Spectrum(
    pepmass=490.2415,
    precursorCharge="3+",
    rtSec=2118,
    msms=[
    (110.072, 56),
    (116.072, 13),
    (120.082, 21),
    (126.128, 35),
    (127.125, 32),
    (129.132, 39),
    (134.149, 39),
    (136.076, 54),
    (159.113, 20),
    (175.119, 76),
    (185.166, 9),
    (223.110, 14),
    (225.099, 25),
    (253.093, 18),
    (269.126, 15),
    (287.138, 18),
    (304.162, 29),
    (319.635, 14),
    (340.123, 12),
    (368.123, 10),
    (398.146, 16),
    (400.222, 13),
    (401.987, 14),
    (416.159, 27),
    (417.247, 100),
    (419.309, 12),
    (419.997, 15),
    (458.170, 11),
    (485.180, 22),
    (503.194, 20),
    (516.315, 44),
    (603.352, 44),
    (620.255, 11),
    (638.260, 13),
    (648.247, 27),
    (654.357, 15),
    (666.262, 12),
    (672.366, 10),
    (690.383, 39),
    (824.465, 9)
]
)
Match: YDHSYLSSVLER
ID confidence: 99%
Mods: none
Chemical formula: C65H97N17O22
Bonds covered: 9 of 11
From protein: Immunoglobulin-like domain-containing receptor 2 (Ildr2, B5TVM2)
Species: Mus musculus
Observed mass: 1467.703 Da
Order taken from the database: Y1-H3
Peak annotations: immonium H 110.072 | immonium Y 136.076 | y1 175.119 | int HS 225.099 | int DH 253.093 | y2-NH3 287.138 | y2 304.162 | b3-H2O 398.146 | y3-NH3 400.222 | b3 416.159 | y3 417.247 | b4-H2O 485.180 | b4 503.194 | y4 516.315 | y5 603.352 | a5 638.260 | b5-H2O 648.247 | b5 666.262 | y6-H2O 672.366 | y6 690.383

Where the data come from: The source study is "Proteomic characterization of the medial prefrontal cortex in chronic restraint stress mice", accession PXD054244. The sample was obtained from Mus musculus. Sample conditions: material: medial prefrontal cortex. The peptides result from digestion with trypsin. These spectra were measured on Orbitrap Fusion Lumos.